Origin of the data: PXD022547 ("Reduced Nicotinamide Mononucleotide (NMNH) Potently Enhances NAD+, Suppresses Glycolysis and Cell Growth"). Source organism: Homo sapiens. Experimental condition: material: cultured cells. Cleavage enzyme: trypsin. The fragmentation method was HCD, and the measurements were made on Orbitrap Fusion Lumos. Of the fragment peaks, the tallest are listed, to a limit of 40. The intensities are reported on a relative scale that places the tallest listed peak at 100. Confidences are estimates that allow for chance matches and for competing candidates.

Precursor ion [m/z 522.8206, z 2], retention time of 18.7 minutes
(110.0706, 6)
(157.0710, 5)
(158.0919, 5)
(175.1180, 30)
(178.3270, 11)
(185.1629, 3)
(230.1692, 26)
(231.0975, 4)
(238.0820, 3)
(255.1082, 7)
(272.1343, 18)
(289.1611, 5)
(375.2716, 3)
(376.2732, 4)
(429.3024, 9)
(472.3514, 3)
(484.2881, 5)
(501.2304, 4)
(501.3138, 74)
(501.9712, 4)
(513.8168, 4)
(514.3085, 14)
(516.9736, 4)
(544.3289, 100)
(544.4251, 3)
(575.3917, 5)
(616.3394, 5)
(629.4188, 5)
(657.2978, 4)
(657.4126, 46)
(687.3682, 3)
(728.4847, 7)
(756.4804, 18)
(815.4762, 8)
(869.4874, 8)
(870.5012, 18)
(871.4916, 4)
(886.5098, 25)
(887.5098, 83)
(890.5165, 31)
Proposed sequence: K(tmt)ADLVNR
Confidence: uncertain, 55%
Alternative assignments: (tmt)-KADLVNR, outside chance, 35%
The peaks do not settle the modification site.
Source protein: Programmed cell death 6-interacting protein (PDCD6IP, Q8WUM4); Protein positions: 374-380; Protein's organism: Homo sapiens; Observed mass: 1043.627 Da
Assigned peaks under the best match:
158.0919,y1-NH3+
175.1180,y1+
230.1692,whole tag
272.1343,y2-NH3+
289.1611,y2+
429.3024,b2+
484.2881,y4-NH3+
501.3138,y4+
513.8168,parent-H2O++
514.3085,parent-NH3++
544.3289,b3+
616.3394,y5+
629.4188,a4+
657.4126,b4+
728.4847,a5+
756.4804,b5+